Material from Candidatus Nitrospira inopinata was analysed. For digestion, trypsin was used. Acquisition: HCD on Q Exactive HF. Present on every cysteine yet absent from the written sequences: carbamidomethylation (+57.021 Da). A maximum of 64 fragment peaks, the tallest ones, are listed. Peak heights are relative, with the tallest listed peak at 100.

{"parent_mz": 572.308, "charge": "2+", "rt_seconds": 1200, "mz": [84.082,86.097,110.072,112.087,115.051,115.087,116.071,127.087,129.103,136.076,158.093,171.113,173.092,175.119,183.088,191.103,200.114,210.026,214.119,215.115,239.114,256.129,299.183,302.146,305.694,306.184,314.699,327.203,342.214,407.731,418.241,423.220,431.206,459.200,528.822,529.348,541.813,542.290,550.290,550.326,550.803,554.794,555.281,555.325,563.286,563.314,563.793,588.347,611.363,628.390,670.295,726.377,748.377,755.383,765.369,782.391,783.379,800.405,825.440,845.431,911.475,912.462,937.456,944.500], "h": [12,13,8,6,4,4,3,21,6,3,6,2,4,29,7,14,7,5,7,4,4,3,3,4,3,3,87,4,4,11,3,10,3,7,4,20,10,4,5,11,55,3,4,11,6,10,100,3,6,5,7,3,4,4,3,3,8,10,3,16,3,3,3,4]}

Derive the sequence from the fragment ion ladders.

Precursor m/z = 572.308, charge = 2+, neutral mass = 1142.601 Da.

y series, read from the C-terminus, starting from water plus a proton (19.018):
y1 175.119: +156.101 = R
y? 418.241: +243.122 = a gap that could be D + K, or R + S
y? 588.347: +170.106 = a gap that could be A + V, or G + L/I
y? 748.377: +160.030 = C(+57.02)
y? 845.431: +97.054 = P
y? 944.500: +99.069 = V
From: last y ion; to: whole peptide (MH+); difference: 199.11 = a gap that could be A + Q

Starting from a proton (1.007), the b series reads from the N-terminus:
b? 200.114: +199.107 = a gap that could be A + Q
b? 299.183: +99.069 = V
b? 726.377: +427.194 = an open gap
b? 825.440: +99.063 = V
Spacing between the final b ion and MH+ minus water: 300.16 = an open gap

The complement of y 175.119 lies 144.06 from b 825.440: a gap that could be G + S

Sequence with mass gaps: (199.107 Da)VPC(170.106 Da)V(144.06 Da)R.

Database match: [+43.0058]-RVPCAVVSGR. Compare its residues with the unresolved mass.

- [+43.0058]-R: calculated 199.107, observed 199.107
- AV: calculated 170.106, observed 170.106
- SG: calculated 144.053, observed 144.06
Calculated mass 1142.598 Da; observed 1142.601 Da.

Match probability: 85%
Peaks accounted for: 175.12 (y1), 418.24 (y4), 588.35 (y6), 748.38 (y7), 845.43 (y8), 423.22 (y8^2), 944.50 (y9), 200.11 (b1), 299.18 (b2), 726.38 (b6), 825.44 (b7), 158.09 (y1-NH3), 215.12 (y2-NH3), 302.15 (y3-NH3), 563.79 (p-NH3^2), 112.09 (imm. R-NH3)